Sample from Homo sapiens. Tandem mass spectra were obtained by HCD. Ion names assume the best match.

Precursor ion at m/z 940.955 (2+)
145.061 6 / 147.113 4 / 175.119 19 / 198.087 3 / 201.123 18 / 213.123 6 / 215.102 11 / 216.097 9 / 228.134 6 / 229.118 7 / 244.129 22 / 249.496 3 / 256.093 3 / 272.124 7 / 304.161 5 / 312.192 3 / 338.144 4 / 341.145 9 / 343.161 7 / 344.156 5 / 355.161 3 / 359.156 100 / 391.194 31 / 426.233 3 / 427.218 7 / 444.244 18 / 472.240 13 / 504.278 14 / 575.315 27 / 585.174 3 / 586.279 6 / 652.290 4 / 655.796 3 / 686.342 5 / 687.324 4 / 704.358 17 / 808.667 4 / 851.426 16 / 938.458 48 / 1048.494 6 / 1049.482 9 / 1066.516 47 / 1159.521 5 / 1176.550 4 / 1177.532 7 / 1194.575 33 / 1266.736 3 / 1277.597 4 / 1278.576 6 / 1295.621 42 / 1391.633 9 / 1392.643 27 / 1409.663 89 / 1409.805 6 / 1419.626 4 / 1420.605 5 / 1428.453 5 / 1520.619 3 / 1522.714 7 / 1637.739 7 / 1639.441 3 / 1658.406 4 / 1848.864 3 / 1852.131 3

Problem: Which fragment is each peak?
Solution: 145.061 -> b2 | 175.119 -> y1 | 198.087 -> internal NT-H2O | 201.123 -> internal LS | 215.102 -> internal VD | 216.097 -> internal NT | 228.134 -> internal IN | 229.118 -> internal DI | 244.129 -> b3 | 272.124 -> internal GVD | 304.161 -> y2 | 341.145 -> b4-H2O | 343.161 -> internal DIN | 344.156 -> internal NTQ | 359.156 -> b4 | 391.194 -> y3 | 444.244 -> a5 | 472.240 -> b5 | 504.278 -> y4 | 575.315 -> y5 | 586.279 -> b6 | 686.342 -> y6-H2O | 687.324 -> b7 | 704.358 -> y6 | 851.426 -> y7 | 938.458 -> y8 | 1049.482 -> y9-NH3 | 1066.516 -> y9 | 1194.575 -> y10 | 1295.621 -> y11 | 1392.643 -> y12-NH3 | 1409.663 -> y12

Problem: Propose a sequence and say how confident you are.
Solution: SGVDINTQQSFEALSER (confident)

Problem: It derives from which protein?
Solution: 26S proteasome non-ATPase regulatory subunit 14 (PSMD14, O00487), residues 123 to 139.

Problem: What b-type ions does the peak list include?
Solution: b2, b3, b4, b5, b6 and b7.

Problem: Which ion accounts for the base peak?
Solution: m/z 359.156 is identified as b4, representing the first 4 residues (SGVD), charge 1+.